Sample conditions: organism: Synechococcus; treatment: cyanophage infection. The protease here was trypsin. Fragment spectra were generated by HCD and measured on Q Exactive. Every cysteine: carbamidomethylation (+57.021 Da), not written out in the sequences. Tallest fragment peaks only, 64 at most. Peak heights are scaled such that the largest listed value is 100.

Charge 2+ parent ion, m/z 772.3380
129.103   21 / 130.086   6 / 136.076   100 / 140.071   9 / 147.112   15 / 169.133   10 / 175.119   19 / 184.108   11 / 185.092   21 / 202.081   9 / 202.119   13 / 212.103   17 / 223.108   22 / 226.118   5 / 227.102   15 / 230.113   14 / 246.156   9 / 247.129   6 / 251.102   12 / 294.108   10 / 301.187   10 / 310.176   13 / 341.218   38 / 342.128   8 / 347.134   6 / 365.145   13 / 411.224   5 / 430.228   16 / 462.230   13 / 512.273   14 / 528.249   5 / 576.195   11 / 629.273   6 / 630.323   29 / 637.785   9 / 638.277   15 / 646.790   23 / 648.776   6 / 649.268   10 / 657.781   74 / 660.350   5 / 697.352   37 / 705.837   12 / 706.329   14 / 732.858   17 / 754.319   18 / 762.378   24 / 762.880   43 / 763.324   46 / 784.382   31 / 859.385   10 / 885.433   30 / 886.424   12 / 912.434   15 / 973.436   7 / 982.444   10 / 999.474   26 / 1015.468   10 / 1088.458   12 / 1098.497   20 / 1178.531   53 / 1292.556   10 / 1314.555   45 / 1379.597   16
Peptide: QTPEDNS[+27.9949]NPASEAR
Match confidence: 90%
Alternatives: -
Mods: formylation on S7 | Monoisotopic mass: 1542.6546 Da | Bonds covered: 8 of 13
Ion assignments:
129.103   21 "unknown" / 130.086   6 "unknown" / 136.076   100 "unknown" / 140.071   9 "unknown" / 147.112   15 "unknown" / 169.133   10 "unknown" / 175.119   19 "y1" / 184.108   11 "unknown" / 185.092   21 "unknown" / 202.081   9 "unknown" / 202.119   13 "a2" / 212.103   17 "b2-18" / 223.108   22 "unknown" / 226.118   5 "unknown" / 227.102   15 "unknown" / 230.113   14 "b2" / 246.156   9 "y2" / 247.129   6 "unknown" / 251.102   12 "unknown" / 294.108   10 "unknown" / 301.187   10 "unknown" / 310.176   13 "unknown" / 341.218   38 "unknown" / 342.128   8 "internal PED" / 347.134   6 "unknown" / 365.145   13 "unknown" / 411.224   5 "unknown" / 430.228   16 "unknown" / 462.230   13 "y4" / 512.273   14 "unknown" / 528.249   5 "unknown" / 576.195   11 "unknown" / 629.273   6 "unknown" / 630.323   29 "y6" / 637.785   9 "unknown" / 638.277   15 "unknown" / 646.790   23 "unknown" / 648.776   6 "y12-18(2+)" / 649.268   10 "y12-17(2+)" / 657.781   74 "y12(2+)" / 660.350   5 "unknown" / 697.352   37 "unknown" / 705.837   12 "unknown" / 706.329   14 "unknown" / 732.858   17 "unknown" / 754.319   18 "unknown" / 762.378   24 "unknown" / 762.880   43 "unknown" / 763.324   46 "p-18(2+)" / 784.382   31 "unknown" / 859.385   10 "y8" / 885.433   30 "unknown" / 886.424   12 "unknown" / 912.434   15 "unknown" / 973.436   7 "y9" / 982.444   10 "unknown" / 999.474   26 "unknown" / 1015.468   10 "unknown" / 1088.458   12 "y10" / 1098.497   20 "unknown" / 1178.531   53 "unknown" / 1292.556   10 "unknown" / 1314.555   45 "y12" / 1379.597   16 "unknown"